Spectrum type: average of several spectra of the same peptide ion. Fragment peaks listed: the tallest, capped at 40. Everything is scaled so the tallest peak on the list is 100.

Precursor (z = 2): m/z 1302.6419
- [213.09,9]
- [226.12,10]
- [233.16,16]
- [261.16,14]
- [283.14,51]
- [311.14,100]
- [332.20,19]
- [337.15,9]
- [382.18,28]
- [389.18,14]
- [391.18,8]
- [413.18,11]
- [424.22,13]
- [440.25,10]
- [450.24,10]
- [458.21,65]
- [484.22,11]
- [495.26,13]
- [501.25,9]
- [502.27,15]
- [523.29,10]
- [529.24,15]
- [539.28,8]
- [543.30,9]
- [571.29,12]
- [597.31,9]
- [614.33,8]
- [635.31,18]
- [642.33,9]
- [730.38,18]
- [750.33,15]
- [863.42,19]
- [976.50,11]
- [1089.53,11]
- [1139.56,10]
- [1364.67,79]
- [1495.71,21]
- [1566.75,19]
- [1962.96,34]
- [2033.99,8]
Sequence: FYFIAPDALAMPQYILDMLDEK, probability 99%
Mods: none
Backbone bonds with an ion: 13 of 21
Protein match: Aspartate carbamoyltransferase catalytic subunit (pyrB, P0A786)
Position in protein: 185-206
Order not shown by the fragments: F1-Y2, P6-L9, P12-Q13, M18-L19, D20-K22
Explained peaks: [(213.09, "int(PD)"), (226.12, "int(PQ)"), (233.16, "int(FI-CO)"), (261.16, "int(FI)"), (283.14, "a2+"), (311.14, "b2+"), (332.20, "int(FIA)"), (389.18, "int(PQY)"), (391.18, "y3+"), (424.22, "int(YFI)"), (458.21, "b3+"), (495.26, "int(YFIA)"), (502.27, "int(PQYI)"), (543.30, "a4+"), (571.29, "b4+"), (614.33, "a5+"), (635.31, "y5+"), (642.33, "b5+"), (730.38, "int(PQYILD)"), (750.33, "y6+"), (863.42, "y7+"), (976.50, "y8+"), (1139.56, "y9+"), (1364.67, "y11+"), (1495.71, "y12+"), (1566.75, "y13+"), (1962.96, "y17+"), (2033.99, "y18+")]

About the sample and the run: The sample comes from Escherichia coli. Tandem mass spectra were obtained by HCD.